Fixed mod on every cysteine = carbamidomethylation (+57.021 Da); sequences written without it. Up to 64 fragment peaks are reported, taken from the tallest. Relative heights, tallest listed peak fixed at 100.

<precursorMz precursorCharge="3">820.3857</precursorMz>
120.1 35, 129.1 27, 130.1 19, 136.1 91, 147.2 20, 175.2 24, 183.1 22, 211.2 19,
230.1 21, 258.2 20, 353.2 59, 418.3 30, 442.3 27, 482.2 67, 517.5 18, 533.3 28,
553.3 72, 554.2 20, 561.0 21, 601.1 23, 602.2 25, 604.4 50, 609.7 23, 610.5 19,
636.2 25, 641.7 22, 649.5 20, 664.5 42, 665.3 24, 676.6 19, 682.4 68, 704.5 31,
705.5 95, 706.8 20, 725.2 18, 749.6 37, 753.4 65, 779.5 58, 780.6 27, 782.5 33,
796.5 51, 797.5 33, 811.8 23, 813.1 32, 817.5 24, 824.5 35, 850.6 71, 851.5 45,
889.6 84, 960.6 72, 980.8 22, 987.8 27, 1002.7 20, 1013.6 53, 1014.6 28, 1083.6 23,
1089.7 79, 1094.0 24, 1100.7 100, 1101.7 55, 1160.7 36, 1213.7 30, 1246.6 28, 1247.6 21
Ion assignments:
120.1 Imm-F
129.1 y1-H2O
136.1 Imm-Y
147.2 y1
258.2 b2-H2O
418.3 y4
517.5 y5
664.5 y6
665.3 y6 M+1
779.5 y7
780.6 y7 M+1
796.5 b14-H2O++
850.6 y8
851.5 y8 M+1
889.6 b16-H2O++
1013.6 y9
1014.6 y9 M+1
1083.6 b10
1100.7 y10
1101.7 y10 M+1
1213.7 y11
1246.6 b11
1247.6 b11 M+1
Putative peptide: FKDYNEGGDGYLSYADFVTGIK
Certainty: 99%
Modified residues: none; Precursor mass error: +1.0 ppm; Backbone bonds with an ion: 10 of 21; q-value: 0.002; Protein match: Serine/threonine-protein phosphatase (TGME49_251850, S8GAA8); Location: 815-836; Observed mass: 2458.135 Da

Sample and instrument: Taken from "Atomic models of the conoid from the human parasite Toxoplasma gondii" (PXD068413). Taxonomy: Toxoplasma gondii. Proteins were digested with trypsin. Mass spectrometer used: Orbitrap Eclipse. Fragment masses are of low resolution, good to about 0.5 m/z.